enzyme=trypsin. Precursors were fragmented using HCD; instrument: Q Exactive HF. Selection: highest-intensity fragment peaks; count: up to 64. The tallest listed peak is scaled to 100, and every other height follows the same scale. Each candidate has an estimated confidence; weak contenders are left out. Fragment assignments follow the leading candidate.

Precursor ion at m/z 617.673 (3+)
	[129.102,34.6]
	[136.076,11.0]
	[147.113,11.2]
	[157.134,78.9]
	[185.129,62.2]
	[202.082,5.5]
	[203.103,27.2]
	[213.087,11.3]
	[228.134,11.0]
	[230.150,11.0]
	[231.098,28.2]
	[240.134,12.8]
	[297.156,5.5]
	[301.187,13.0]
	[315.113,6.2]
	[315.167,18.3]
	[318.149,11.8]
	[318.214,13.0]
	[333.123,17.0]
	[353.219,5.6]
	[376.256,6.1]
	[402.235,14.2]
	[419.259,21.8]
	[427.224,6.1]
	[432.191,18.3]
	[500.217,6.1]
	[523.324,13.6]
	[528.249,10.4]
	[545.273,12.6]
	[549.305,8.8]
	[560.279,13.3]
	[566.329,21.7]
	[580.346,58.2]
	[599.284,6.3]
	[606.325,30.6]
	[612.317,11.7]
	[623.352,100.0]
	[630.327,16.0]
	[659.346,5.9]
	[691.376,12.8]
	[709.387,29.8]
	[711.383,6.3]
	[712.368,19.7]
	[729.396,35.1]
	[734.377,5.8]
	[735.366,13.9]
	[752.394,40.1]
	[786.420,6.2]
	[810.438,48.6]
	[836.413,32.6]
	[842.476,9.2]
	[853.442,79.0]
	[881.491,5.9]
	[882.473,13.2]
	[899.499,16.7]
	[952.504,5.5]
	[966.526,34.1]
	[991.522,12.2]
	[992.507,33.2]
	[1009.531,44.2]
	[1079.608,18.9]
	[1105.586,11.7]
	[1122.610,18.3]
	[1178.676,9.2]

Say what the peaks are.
[(129.102, "y1-H2O"), (147.113, "y1"), (157.134, "a2"), (185.129, "b2"), (202.082, "int. NS"), (203.103, "int. TE-CO"), (213.087, "int. TE-H2O"), (228.134, "int. LN"), (231.098, "int. TE"), (297.156, "int. LNS-H2O"), (301.187, "y2-NH3"), (315.113, "int. NSM-H2O"), (315.167, "int. LNS"), (318.149, "int. SMV"), (318.214, "y2"), (333.123, "int. NSM"), (402.235, "y3-NH3"), (419.259, "y3"), (427.224, "y7++"), (432.191, "int. NSMV"), (549.305, "y4-NH3"), (566.329, "y4"), (606.325, "y5-NH3"), (612.317, "b6-H2O"), (623.352, "y5"), (630.327, "b6"), (711.383, "b7-H2O"), (712.368, "b7-NH3"), (729.396, "b7"), (734.377, "y6-H2O"), (735.366, "y6-NH3"), (752.394, "y6"), (836.413, "y7-NH3"), (842.476, "b8"), (853.442, "y7"), (881.491, "b9-H2O"), (882.473, "b9-NH3"), (899.499, "b9"), (952.504, "y8"), (991.522, "y9-H2O"), (992.507, "y9-NH3"), (1009.531, "y9"), (1105.586, "y10-NH3"), (1122.610, "y10")]

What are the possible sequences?
ALLNSMVIGVTEGFTK[Carbamyl]K (very likely, 90%)

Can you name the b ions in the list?
b2, b6, b7, b8 and b9.

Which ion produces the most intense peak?
The peak at m/z 623.352 is assigned to y5, which represents the last 5 residues (GFTKK), charge 1+.

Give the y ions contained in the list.
y1, y2, y3, y4, y5, y6, y7, y8, y9 and y10.